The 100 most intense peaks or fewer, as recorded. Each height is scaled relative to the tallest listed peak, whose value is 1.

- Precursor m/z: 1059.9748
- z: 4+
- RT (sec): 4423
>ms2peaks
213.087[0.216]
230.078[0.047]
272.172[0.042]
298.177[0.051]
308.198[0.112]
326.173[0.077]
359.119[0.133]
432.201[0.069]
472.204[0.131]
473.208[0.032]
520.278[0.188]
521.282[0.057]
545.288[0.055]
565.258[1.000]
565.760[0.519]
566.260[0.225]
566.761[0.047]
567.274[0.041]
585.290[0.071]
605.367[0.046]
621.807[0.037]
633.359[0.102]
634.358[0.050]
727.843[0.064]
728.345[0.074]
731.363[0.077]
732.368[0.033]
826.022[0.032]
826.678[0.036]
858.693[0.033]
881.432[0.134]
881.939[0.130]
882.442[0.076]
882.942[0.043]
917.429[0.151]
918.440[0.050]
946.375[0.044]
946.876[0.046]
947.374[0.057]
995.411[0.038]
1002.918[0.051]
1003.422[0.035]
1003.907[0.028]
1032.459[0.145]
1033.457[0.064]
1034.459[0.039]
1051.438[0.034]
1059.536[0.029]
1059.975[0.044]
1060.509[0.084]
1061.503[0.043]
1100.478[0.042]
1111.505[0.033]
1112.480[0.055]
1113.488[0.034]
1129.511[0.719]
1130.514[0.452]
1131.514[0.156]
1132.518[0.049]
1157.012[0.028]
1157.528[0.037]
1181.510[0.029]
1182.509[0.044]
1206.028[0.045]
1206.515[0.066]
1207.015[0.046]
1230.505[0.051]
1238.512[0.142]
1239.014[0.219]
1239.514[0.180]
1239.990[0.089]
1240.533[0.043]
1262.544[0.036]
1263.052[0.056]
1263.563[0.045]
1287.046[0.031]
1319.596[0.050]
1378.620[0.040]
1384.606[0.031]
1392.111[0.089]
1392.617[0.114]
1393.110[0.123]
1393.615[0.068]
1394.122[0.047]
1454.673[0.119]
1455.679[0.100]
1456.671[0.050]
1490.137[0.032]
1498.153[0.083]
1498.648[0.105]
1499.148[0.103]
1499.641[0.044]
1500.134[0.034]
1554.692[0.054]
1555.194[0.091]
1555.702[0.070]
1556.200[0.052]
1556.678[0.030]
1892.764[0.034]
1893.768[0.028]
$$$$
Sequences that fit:
1) DGGELLC(cam)C(cam)DAC(cam)ISSYHIHC(cam)LNPPLPDIPN(deam)GEWLC(cam)PR, firm, 99%
Modified residues: carbamidomethylation on C7, carbamidomethylation on C8, carbamidomethylation on C11, carbamidomethylation on C19, deamidation on N29 and carbamidomethylation on C34
Chemical formula: C181H274N50O58S5
Monoisotopic mass: 4235.8632 Da
Intensity explained: 83%
Backbone bonds with an ion: 16 of 35
Protein match: Chromodomain-helicase-DNA-binding protein 3 (CHD3, Q12873)
Residues: 464-499
Species: Homo sapiens
Peak labels:
- 213.087: int PD
- 230.078: b(3)
- 272.172: y(2)
- 308.198: int PPL
- 326.173: int LPD
- 359.119: b(4)
- 432.201: y(3)
- 472.204: b(5)
- 473.208: b(5) iso1
- 520.278: int PPLPD
- 521.282: int PPLPD iso1
- 545.288: y(4)
- 565.258: y(9)^2+
- 565.760: y(9)^2+ iso1
- 566.260: y(9)^2+ iso2
- 566.761: y(9)^2+ iso3
- 567.274: b(6)-H2O
- 585.290: b(6)
- 621.807: y(10)^2+
- 633.359: int PPLPDI
- 634.358: int PPLPDI iso1
- 727.843: y(12)^2+
- 728.345: y(12)^2+ iso1
- 731.363: y(5)
- 732.368: y(5) iso1
- 826.022: b(21)^3+
- 881.432: y(15)^2+
- 881.939: y(15)^2+ iso1
- 882.442: y(15)^2+ iso2
- 882.942: y(15)^2+ iso3
- 917.429: y(7)
- 918.440: y(7) iso1
- 1032.459: y(8)
- 1033.457: y(8) iso1
- 1034.459: y(8) iso2
- 1059.975: parent^4+
- 1111.505: y(28)^3+
- 1112.480: y(9)-NH3
- 1113.488: y(9)-NH3 iso1
- 1129.511: y(9)
- 1130.514: y(9) iso1
- 1131.514: y(9) iso2
- 1132.518: y(9) iso3
- 1238.512: b(21)^2+
- 1239.014: b(21)^2+ iso1
- 1239.514: b(21)^2+ iso2
- 1287.046: b(22)^2+
- 1392.111: b(24)^2+
- 1392.617: b(24)^2+ iso1
- 1393.110: b(24)^2+ iso2
- 1393.615: b(24)^2+ iso3
- 1454.673: y(12)
- 1455.679: y(12) iso1
- 1456.671: y(12) iso2
- 1498.153: b(26)^2+
- 1498.648: b(26)^2+ iso1
- 1499.148: b(26)^2+ iso2
- 1499.641: b(26)^2+ iso3
- 1554.692: b(27)^2+
- 1555.194: b(27)^2+ iso1
- 1555.702: b(27)^2+ iso2
- 1556.200: b(27)^2+ iso3

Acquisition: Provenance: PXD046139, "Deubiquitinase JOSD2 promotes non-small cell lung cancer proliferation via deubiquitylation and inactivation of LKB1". Source organism: Homo sapiens. Sample conditions: material: cell lysate affinity pull-down. Enzyme used for proteolysis: trypsin. How were the spectra acquired? On Q Exactive Plus, using HCD.